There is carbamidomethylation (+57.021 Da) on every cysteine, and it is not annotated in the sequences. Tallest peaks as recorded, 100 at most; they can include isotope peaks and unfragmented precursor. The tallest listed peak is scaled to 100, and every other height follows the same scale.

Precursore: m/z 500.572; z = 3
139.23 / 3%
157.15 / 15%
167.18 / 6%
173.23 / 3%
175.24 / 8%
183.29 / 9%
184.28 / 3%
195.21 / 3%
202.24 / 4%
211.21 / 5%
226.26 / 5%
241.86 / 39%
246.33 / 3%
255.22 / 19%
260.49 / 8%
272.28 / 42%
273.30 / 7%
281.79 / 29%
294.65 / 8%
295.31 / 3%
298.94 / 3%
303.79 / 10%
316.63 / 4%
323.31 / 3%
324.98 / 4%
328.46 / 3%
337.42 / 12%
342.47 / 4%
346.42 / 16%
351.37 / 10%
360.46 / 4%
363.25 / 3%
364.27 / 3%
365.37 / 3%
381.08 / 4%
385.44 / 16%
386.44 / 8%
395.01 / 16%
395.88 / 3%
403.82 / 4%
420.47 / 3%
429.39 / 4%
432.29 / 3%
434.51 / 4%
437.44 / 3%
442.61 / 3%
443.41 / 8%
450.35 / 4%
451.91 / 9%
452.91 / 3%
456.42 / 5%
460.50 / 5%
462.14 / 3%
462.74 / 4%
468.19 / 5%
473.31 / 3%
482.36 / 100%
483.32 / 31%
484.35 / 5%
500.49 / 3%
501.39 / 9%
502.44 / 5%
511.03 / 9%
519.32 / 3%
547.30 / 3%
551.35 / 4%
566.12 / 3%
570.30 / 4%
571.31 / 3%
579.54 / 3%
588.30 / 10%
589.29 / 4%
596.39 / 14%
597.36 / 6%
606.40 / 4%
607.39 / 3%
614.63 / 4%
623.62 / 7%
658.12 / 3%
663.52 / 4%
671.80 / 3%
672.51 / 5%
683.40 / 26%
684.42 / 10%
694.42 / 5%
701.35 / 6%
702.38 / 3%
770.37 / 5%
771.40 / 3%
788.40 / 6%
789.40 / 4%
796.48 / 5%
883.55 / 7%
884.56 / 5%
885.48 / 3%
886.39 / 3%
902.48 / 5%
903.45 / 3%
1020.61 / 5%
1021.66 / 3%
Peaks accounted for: y(1) at 175.24; y(2) at 272.28; y(3) at 385.44; y(4) at 482.36; y(4)²⁺ at 241.86; y(5) at 596.39; y(6) at 683.40; y(7) at 796.48; y(8) at 883.55; y(9) at 1020.61; y(9)²⁺ at 511.03; b(5)-H3PO4 at 519.32; b(5)-H3PO4²⁺ at 260.49; b(6)-H3PO4²⁺ at 303.79; b(7)-H3PO4²⁺ at 360.46; b(8)-H3PO4²⁺ at 403.82; b(2)-H3PO4 or y(1)-H2O at 157.15; b(2) or y(2)-NH3 at 255.22; y(4) 13C at 483.32; y(5) 13C at 597.36; y(6) 13C at 684.42; y(8) 13C at 884.56; y(9) 13C at 1021.66
Top hit: SS(+79.97)PQHSLSNPLPR (confidence 85%); S(+79.97)SPQHSLSNPLPR (confidence 10%)
Theoretical neutral mass: 1498.6930 Da
Order not shown by the fragments: S1-Q4

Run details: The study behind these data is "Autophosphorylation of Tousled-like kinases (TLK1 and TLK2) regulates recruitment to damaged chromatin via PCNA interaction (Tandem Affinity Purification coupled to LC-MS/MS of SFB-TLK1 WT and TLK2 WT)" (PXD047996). The analysed material came from Homo sapiens. Sample details: strain: HEK293T; material: cell lysate, soluble fraction; genotype: overexpression of SFB-tagged TLK2 wild type; treatment: bait SFB-TLK2; time: 24 hours after transfection; medium: DMEM with 10% fetal bovine serum; extract: tandem affinity purification (streptavidin, S-protein). Instrument of acquisition: Orbitrap Fusion. The fragment scans are low resolution (about ±0.5 m/z).